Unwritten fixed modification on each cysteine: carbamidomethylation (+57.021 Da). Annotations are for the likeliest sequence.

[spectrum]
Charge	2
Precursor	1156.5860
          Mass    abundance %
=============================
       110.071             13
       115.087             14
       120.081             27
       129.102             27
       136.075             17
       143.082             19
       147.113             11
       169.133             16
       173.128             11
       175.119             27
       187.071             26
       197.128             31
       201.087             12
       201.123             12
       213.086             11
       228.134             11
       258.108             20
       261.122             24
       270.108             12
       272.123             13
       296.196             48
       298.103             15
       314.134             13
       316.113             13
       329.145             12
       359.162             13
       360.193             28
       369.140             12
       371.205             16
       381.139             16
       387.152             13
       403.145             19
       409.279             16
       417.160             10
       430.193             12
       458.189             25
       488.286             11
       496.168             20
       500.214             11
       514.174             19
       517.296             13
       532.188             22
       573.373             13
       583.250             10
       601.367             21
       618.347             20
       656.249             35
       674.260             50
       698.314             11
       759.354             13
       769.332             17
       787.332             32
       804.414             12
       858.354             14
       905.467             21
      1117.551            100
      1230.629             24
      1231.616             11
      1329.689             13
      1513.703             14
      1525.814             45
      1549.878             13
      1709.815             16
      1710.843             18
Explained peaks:
115.087	a2
129.102	y1-H2O
143.082	b2
147.113	y1
258.108	AEG internal
272.123	b3
296.196	PVV internal
298.103	EGE-H2O internal
314.134	PDT internal
316.113	EGE internal
329.145	b4
387.152	AEGE internal
403.145	GETD internal
409.279	IPVV internal
417.160	EGET internal
430.193	a5
458.189	b5
500.214	PDTW internal
517.296	y5
618.347	y6
656.249	b7-H2O
674.260	b7
759.354	a8
769.332	b8-H2O
787.332	b8
804.414	y7
905.467	y8
1117.551	y10
1230.629	y11
1329.689	y12
1525.814	y14
Call: AAEGETDIPVVIPDTWTADALK (confidence 0.99)
Mods: none
Elemental formula: C103H162N24O36
Calculated mass: 2311.1584 Da
Precursor mass error: -0.4 ppm
Observed mass: 2311.157 Da

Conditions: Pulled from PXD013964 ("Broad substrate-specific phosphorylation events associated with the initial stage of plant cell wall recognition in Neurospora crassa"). Species sampled: Neurospora crassa. Conditions of this sample: strain: FGSC 2489; genotype: wild type; medium: Vogel's salts, pre-grown on 2% sucrose; treatment: glucomannodextrins; dose: 2 mM; time: 2 minute. The sample was digested using trypsin. The peptides were measured on Q Exactive.